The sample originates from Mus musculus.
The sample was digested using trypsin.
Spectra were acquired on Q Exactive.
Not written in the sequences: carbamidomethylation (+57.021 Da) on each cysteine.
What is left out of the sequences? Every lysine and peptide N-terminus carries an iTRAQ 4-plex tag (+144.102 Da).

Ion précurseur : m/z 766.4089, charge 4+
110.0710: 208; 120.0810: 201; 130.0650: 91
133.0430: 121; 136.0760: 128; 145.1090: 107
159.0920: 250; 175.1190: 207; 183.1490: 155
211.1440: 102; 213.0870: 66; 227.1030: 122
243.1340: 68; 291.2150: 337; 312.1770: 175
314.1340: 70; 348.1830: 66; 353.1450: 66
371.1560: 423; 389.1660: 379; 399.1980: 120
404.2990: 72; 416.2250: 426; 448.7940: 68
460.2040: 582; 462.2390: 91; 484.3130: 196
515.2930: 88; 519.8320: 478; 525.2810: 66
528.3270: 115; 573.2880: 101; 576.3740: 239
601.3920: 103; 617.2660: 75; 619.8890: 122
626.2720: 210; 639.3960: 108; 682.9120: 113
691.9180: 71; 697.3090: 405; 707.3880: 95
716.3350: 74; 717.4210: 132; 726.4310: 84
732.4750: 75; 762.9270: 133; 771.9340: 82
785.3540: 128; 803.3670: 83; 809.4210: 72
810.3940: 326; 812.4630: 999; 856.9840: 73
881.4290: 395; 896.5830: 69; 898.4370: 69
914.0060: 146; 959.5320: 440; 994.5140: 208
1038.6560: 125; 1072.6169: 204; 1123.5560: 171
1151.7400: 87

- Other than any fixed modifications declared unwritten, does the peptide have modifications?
  No.

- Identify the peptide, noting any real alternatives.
  SPKPVVAAISGSCLGGGLELAIACQYR, 90%

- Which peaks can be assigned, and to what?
  b8^2+ = 519.83, y5 = 697.31, y7 = 881.43, y6 = 810.39, b9^2+ = 576.37, y4 = 626.27, y8 = 994.51, y1 = 175.12, b7^2+ = 484.31, y9 = 1123.56, b17^2+ = 914.01, b13-H2O^2+ = 762.93, imm. Y = 136.08, b8 = 1038.66, b10^2+ = 619.89, imm. C(cam) = 133.04, b12-H2O^2+ = 682.91, b11-H2O^2+ = 639.40, intact tag = 145.11, b3 = 601.39, b9 = 1151.74, b13^2+ = 771.93, b15^2+ = 856.98, b12^2+ = 691.92, b6 = 896.58, b6^2+ = 448.79

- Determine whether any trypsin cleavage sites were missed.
  Missed cleavages: none.